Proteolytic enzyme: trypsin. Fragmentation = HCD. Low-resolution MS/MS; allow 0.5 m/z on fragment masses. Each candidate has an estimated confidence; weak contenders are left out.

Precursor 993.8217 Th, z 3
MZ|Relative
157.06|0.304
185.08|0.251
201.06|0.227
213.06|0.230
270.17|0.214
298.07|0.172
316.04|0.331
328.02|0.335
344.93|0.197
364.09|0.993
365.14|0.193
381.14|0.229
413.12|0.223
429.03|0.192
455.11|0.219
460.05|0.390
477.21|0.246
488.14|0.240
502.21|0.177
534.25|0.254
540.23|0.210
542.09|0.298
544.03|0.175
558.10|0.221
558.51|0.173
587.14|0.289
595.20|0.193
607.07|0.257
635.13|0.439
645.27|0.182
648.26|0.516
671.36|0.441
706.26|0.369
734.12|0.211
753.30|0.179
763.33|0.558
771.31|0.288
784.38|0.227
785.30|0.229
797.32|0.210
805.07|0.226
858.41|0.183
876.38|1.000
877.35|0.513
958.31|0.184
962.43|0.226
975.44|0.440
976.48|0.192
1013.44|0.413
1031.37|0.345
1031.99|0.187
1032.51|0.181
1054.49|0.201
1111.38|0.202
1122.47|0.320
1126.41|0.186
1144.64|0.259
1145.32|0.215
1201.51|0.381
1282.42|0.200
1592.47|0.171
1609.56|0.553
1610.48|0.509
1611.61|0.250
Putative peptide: LADSSPFALELLIPDDC(cam)FVLDNGLC(cam)GK (prob. 99%)
Molecular formula: C132H207N31O43S2 | Theoretical neutral mass: 2978.4405 Da | Precursor error: +0.9 ppm | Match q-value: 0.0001
Annotation:
m/z 876.38: y8
m/z 364.09: y3
m/z 763.33: y7
m/z 1609.56: y14
m/z 648.26: y6
m/z 877.35: y8 M+1
m/z 1610.48: y14 M+1
m/z 975.44: y9
m/z 1013.44: b10-H2O
m/z 1031.37: b10
m/z 1122.47: y10
m/z 157.06: a2
m/z 771.31: b8-H2O
m/z 1144.64: b11
m/z 534.25: y5
m/z 185.08: b2
m/z 477.21: y4
m/z 488.14: y9 2+
m/z 1282.42: y11
m/z 365.14: y3 M+1
m/z 976.48: y9 M+1
m/z 858.41: y8-H2O